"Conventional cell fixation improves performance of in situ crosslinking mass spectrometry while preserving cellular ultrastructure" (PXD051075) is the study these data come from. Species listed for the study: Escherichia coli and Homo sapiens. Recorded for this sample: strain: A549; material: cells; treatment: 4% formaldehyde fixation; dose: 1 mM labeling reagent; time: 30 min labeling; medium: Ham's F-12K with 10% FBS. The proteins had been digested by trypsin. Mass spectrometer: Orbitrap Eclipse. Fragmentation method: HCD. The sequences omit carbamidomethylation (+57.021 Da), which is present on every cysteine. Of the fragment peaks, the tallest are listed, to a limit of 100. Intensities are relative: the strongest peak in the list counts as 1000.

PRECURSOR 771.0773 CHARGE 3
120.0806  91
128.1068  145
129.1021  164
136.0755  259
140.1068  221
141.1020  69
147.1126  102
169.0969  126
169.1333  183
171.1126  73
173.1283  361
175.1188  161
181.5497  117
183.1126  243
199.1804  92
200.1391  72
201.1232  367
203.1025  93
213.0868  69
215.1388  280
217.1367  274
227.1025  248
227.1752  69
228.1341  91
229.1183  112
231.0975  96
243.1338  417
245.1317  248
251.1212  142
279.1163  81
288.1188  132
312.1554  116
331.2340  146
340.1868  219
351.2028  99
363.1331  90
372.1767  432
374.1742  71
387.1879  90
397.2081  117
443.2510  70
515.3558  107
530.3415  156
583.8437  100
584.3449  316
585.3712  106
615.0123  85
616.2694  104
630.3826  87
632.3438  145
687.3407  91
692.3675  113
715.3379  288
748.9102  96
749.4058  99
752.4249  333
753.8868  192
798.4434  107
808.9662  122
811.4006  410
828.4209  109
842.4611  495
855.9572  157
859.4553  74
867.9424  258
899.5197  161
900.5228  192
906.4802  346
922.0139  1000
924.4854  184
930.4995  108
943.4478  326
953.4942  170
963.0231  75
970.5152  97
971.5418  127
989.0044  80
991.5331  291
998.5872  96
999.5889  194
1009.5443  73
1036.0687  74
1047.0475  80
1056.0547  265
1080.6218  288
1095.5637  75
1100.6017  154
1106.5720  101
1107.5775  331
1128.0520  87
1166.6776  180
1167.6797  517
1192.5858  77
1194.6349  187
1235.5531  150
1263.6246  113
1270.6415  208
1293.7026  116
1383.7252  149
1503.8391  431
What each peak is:
  129.1021 y1-H2O
  136.0755 immonium Y
  147.1126 y1
  173.1283 a2
  183.1126 b2-H2O
  201.1232 b2
  288.1188 internal TEG
  312.1554 b3-H2O
  331.2340 y2
  387.1879 b4
  515.3558 y3
  630.3826 y4
  692.3675 y10++
  748.9102 y11++
  749.4058 y11++ M+1
  798.4434 y12++
  842.4611 y6
  855.9572 y13++
  906.4802 y14++
  953.4942 y7-NH3
  963.0231 y15++
  970.5152 y7
  991.5331 y16++
  1047.0475 y17-H2O++
  1056.0547 y17++
  1106.5720 y18++
  1107.5775 y8
  1270.6415 y9
  1383.7252 y10
Peptide: VTEGLTDVILYHQPDDK[+56.0262]K[+56.0262]K
Estimated confidence: 90%
Formula: C104H167N25O34; Theoretical neutral mass: 2310.2107 Da; Precursor mass error: -0.3 ppm; Cleavages seen: 17 of 18; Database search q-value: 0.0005; From protein: Heterogeneous nuclear ribonucleoprotein Q (SYNCRIP, O60506); Location: 266-284; Organism: Homo sapiens; Observed mass: 2310.210 Da; Order not fixed by the main ion series: P14-D15